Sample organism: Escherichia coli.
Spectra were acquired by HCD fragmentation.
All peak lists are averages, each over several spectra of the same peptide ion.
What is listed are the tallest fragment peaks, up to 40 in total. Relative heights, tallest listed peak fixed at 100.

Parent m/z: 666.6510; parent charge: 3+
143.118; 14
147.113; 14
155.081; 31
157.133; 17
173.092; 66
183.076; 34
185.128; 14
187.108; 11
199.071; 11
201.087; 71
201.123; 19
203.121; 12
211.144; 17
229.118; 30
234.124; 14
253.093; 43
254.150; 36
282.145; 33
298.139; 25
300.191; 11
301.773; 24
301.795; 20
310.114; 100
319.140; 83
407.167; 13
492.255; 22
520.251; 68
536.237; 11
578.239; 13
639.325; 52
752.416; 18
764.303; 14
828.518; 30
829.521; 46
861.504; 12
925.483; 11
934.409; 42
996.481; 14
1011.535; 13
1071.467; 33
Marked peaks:
- 319.14: y2
- 578.24: y4
- 764.30: y6
- 934.41: y8
- 1071.47: y9
- 536.24: y9(2+)
- 201.09: b2
- 183.08: b2-H2O
- 282.15: b3-H2O
- 173.09: a2
- 300.19: internal SVL
Plausible peptides:
* EAVESVLAQHGLADC(cam)VHY [90%]
Mods: carbamidomethylation on C15 | Formula: C86H132N24O29S | Explained intensity: 35% | Cleavages seen: 6 of 17 | Order not fixed by the main ion series: E1-A2, V3-Q9, G11-L12, A13-D14, C15-V16, H17-Y18